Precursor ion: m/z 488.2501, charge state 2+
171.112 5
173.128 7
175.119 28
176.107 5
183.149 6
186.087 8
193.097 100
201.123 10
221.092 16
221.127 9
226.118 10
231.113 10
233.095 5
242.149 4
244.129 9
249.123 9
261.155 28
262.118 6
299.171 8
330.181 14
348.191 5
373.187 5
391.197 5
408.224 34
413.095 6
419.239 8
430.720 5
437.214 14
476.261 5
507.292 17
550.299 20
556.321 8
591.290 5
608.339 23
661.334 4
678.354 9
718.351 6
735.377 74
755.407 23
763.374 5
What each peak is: 261.155 is y2, 408.224 is y3, 507.292 is y4, 608.339 is y5, 755.407 is y6, 221.092 is b2, 244.129 is y2-NH3, 391.197 is y3-NH3, 193.097 is a2, 173.128 is internal TV-CO, 201.123 is internal TV, 221.127 is internal FT-CO, 231.113 is internal FT-H2O, 249.123 is internal FT, 262.118 is internal FN, 330.181 is internal FTV-H2O, 348.191 is internal FTV
Leading candidate: GYFTVFNK (99%)
Modifications: none
Elemental formula: C48H66N10O12
Monoisotopic mass: 974.4862 Da
Share of listed intensity explained: 56%
Taxon: Ruegeria pomeroyi
Observed mass: 974.486 Da
Order not shown by the fragments: G1-Y2, N7-K8
Another precursor seems to contribute: AGIGQLFDR, charge 2, m/z 488.77; its peaks: 175.119 is y1, 242.149 is b3, 299.171 is b4, 437.214 is y3, 550.299 is y4, 678.354 is y5, 735.377 is y6

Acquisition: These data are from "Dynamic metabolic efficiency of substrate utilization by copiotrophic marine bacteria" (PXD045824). Species in the dataset: Alteromonas macleodii and Ruegeria pomeroyi DSS-3. Recorded for this sample: strain: DSS-3; material: cells; medium: acetate. Protein cleavage by trypsin. Spectra from Orbitrap Fusion.